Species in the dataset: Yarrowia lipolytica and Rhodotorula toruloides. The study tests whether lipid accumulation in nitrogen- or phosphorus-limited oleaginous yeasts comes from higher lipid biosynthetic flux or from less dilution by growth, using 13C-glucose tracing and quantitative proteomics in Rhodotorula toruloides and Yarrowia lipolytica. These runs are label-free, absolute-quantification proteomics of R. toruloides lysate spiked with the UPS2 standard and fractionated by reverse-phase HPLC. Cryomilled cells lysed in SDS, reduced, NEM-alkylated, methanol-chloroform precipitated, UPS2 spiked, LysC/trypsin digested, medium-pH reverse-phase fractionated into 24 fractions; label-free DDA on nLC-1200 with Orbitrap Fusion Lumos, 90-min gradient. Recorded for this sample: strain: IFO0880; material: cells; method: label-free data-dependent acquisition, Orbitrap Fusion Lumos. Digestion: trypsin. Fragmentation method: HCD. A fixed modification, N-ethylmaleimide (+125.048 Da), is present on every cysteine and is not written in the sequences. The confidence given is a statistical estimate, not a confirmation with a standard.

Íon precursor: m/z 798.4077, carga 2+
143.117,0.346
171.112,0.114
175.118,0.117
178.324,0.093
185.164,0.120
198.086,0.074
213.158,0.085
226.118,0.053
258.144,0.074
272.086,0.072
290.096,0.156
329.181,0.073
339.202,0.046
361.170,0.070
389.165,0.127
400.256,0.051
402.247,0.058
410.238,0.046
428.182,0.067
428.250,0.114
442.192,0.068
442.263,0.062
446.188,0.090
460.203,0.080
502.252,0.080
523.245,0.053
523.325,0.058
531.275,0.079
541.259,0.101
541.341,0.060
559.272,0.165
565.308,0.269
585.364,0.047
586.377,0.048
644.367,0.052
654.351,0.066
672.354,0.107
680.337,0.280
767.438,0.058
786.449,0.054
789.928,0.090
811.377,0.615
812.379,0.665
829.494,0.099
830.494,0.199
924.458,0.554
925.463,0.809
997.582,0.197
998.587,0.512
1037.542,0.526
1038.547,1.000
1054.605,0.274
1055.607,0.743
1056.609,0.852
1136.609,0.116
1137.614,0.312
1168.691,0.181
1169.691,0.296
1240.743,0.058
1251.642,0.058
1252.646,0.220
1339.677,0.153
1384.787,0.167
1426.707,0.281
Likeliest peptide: GISSDVLLMDYNLR (0.99)
Theoretical neutral mass: 1594.8025 Da; Intensity explained: 32%; Bond coverage: 11 of 13; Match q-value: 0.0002; Precursor neutral mass: 1594.801 Da
Fragment assignments: 175.118 is y1 | 402.247 is y3 | 565.308 is y4 | 680.337 is y5 | 811.377 is y6 | 924.458 is y7 | 1037.542 is y8 | 1136.609 is y9 | 1251.642 is y10 | 171.112 is b2 | 258.144 is b3 | 460.203 is b5 | 559.272 is b6 | 672.354 is b7 | 442.192 is b5-H2O | 541.259 is b6-H2O | 654.351 is b7-H2O | 143.117 is a2 | 531.275 is a6 | 272.086 is internal SSD-H2O | 290.096 is internal SSD | 389.165 is internal SSDV